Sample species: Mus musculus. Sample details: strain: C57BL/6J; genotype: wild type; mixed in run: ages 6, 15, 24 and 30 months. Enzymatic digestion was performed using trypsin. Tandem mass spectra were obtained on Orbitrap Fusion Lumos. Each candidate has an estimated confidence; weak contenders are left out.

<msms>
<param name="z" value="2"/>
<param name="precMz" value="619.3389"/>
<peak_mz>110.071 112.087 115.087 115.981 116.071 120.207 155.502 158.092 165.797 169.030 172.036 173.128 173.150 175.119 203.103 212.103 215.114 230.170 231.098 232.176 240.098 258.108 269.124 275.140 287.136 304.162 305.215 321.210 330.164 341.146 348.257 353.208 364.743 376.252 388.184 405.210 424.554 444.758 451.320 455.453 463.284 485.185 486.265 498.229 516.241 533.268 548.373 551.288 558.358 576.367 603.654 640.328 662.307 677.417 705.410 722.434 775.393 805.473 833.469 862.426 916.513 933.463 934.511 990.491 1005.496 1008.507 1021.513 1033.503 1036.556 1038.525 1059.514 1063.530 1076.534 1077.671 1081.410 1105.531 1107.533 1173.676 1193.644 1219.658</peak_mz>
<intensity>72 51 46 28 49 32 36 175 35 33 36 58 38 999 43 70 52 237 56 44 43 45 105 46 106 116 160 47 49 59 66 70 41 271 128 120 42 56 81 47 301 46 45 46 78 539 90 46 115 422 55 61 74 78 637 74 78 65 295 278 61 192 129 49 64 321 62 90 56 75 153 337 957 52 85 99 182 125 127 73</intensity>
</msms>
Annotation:
y1 +R 175.119
y2 +E 304.162
y3 +T 405.210
y4 +Q 533.268
y5 +E 662.307
y6 +L 775.393
y7 +S 862.426
b1 +(tmtpro)-A 376.252
b2 +S 463.284
b3 +L 576.367
b4 +E 705.410
b5 +Q 833.469
b6 +T 934.511
y1-NH3 158.092
y2-NH3 287.136
y3-NH3 388.184
y4-NH3 516.241
b3-H2O 558.358
b6-H2O 916.513
a1 348.257
a3 548.373
a4 677.417
a5 805.473
internal TE-CO 203.103
internal TE 231.098
internal EQ-H2O 240.098
internal EQ 258.108
internal SLE 330.164
R-NH3 immonium 112.087
cleaved tag 305.215
Peptide candidates:
  (tmtpro)-ASLEQTER, probability 0.99
Backbone bonds with an ion: 7 of 7
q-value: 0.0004
Source protein: Myosin-4 (Myh4, Q5SX39)
Residues: 1694-1701
Taxon: Mus musculus
Observed mass: 1236.663 Da
Residues whose order the peaks leave open: none